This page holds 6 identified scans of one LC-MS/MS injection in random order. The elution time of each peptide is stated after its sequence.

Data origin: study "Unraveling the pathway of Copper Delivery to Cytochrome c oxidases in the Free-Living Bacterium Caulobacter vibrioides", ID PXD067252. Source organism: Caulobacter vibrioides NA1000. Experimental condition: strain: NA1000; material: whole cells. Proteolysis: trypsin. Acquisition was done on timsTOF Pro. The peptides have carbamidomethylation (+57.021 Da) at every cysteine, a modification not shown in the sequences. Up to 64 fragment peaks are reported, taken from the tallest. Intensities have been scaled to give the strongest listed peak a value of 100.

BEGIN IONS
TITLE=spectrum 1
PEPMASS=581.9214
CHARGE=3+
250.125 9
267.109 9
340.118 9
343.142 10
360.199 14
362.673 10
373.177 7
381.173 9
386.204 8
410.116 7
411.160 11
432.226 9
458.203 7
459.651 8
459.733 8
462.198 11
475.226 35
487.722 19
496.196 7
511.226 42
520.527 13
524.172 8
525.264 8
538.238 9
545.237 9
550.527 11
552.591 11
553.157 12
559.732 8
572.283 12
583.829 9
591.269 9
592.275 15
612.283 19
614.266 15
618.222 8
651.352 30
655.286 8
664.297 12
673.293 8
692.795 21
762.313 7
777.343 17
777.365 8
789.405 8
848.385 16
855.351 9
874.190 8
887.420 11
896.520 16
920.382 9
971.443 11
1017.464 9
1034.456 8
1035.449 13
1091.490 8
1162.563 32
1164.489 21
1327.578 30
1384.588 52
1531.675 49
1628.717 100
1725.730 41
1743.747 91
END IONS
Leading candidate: DPFGTHDSFGAHN(+0.98)NAR
P(correct): 98%
Other possibilities: none close
Peak labels:
360.199  y3
475.226  y4
612.283  y5
887.420  y8
487.722  y9(2+)
545.237  y10(2+)
1327.578  y12
664.297  y12(2+)
1384.588  y13
1531.675  y14
511.226  y14(3+)
1628.717  y15
655.286  b6
692.795  b13(2+)
458.203  y4-17
1743.747  precursor
411.160  int. GTHD
Eluted at 24.3 min

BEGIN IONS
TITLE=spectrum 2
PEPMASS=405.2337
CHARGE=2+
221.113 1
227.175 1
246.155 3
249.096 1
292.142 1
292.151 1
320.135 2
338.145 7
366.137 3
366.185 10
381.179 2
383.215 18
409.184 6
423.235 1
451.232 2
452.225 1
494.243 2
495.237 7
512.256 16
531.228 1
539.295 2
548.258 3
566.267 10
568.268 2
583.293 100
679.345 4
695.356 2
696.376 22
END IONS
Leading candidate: LIAEHAR
P(correct): 99%
Other possibilities: none close
Peak labels:
246.155  y2
383.215  y3
512.256  y4
583.293  y5
292.151  y5(2+)
696.376  y6
227.175  b2
366.185  y3-17
494.243  y4-18
566.267  y5-17
679.345  y6-17
320.135  int. AEH-18
338.145  int. AEH
409.184  int. AEHA
451.232  int. IAEH
Eluted at 17.4 min

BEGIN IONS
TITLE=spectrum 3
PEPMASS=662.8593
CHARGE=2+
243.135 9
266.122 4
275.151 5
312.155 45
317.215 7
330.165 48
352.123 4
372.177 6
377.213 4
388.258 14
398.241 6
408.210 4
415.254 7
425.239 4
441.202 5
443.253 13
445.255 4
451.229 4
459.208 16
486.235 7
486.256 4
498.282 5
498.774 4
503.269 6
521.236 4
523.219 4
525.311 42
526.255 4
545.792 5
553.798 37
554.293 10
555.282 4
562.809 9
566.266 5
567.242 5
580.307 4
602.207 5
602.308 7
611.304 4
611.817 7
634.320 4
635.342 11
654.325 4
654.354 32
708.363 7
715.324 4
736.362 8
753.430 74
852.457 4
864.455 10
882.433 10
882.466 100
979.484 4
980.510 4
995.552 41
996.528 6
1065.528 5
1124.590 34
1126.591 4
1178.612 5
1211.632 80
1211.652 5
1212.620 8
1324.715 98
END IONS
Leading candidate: LSEIEVEHAGLK
P(correct): 99%
Other possibilities: none close
Peak labels:
317.215  y3
388.258  y4
525.311  y5
654.354  y6
753.430  y7
377.213  y7(2+)
882.466  y8
995.552  y9
498.282  y9(2+)
1124.590  y10
562.809  y10(2+)
1211.632  y11
330.165  b3
443.253  b4
1065.528  b10
1178.612  b11
864.455  y8-18
553.798  y10-18(2+)
554.293  y10-17(2+)
312.155  b3-18
425.239  b4-18
415.254  a4
1324.715  precursor
243.135  int. EI
372.177  int. EIE
459.208  int. SEIE
Eluted at 27.4 min

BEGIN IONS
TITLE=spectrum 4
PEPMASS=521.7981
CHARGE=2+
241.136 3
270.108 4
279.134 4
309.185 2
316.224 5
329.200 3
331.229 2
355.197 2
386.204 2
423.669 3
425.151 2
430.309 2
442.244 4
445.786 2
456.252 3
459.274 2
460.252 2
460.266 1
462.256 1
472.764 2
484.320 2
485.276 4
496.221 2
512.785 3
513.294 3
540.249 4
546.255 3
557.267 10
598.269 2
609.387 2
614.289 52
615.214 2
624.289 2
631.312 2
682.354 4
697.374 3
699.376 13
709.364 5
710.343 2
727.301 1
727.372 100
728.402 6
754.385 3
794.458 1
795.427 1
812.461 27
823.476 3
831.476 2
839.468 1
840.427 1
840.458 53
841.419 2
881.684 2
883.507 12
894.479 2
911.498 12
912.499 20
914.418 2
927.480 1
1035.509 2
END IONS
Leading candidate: RGDLDGLLAL
P(correct): 99%
Other possibilities: none close
Peak labels:
316.224  y3
442.244  b4
557.267  b5
279.134  b5(2+)
614.289  b6
727.372  b7
840.458  b8
911.498  b9
456.252  b9(2+)
540.249  b5-17
709.364  b7-18
710.343  b7-17
894.479  b9-17
699.376  a7
812.461  a8
512.785  precursor-18(2+)
513.294  precursor-17(2+)
Eluted at 43.1 min

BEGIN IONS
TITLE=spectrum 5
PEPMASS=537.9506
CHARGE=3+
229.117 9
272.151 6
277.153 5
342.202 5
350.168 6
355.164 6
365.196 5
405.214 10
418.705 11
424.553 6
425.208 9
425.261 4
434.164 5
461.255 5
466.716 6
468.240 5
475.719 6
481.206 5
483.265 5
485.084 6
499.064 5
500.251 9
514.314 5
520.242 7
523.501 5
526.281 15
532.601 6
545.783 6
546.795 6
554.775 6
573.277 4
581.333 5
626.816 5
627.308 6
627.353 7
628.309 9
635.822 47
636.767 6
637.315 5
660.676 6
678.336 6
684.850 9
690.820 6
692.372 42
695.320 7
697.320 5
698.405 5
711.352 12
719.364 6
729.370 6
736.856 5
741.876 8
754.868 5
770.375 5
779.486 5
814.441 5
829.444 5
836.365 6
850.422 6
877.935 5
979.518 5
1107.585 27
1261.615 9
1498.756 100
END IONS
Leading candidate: LDLYQLHWPDRR
P(correct): 99%
Other possibilities: none close
Peak labels:
272.151  y4(2+)
729.370  y5
365.196  y5(2+)
979.518  y7
1107.585  y8
635.822  y9(2+)
692.372  y10(2+)
1498.756  y11
500.251  y11(3+)
229.117  b2
342.202  b3
719.364  b11(2+)
526.281  y4-17
425.208  y6-17(2+)
545.783  y8-17(2+)
626.816  y9-18(2+)
627.308  y9-17(2+)
277.153  int. LY
405.214  int. LYQ
520.242  int. DLYQ
Eluted at 37.0 min

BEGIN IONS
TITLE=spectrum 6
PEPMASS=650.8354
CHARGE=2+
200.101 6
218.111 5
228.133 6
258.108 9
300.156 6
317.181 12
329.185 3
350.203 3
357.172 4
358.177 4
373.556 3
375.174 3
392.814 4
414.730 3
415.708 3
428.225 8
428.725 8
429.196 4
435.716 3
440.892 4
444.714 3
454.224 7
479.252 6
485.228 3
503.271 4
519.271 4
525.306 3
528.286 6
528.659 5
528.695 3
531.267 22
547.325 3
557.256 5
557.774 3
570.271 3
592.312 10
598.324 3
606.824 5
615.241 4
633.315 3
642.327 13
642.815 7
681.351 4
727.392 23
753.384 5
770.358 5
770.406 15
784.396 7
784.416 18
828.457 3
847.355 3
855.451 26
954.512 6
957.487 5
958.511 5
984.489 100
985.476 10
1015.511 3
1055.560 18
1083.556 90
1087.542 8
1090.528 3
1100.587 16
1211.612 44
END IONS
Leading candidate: GRPGYPVGAEVQA
P(correct): 99%
Other possibilities: none close
Peak labels:
218.111  y2
317.181  y3
770.406  y8
1087.542  y11
531.267  b5
727.392  b7
784.416  b8
855.451  b9
428.225  b9(2+)
984.489  b10
1083.556  b11
1211.612  b12
200.101  y2-18
300.156  y3-17
429.196  y4-17
557.256  y6-17
753.384  y8-17
503.271  a5
1055.560  a11
642.327  precursor-17(2+)
228.133  int. VQ
258.108  int. GAE
428.725  b9(2+)+i
Eluted at 26.2 min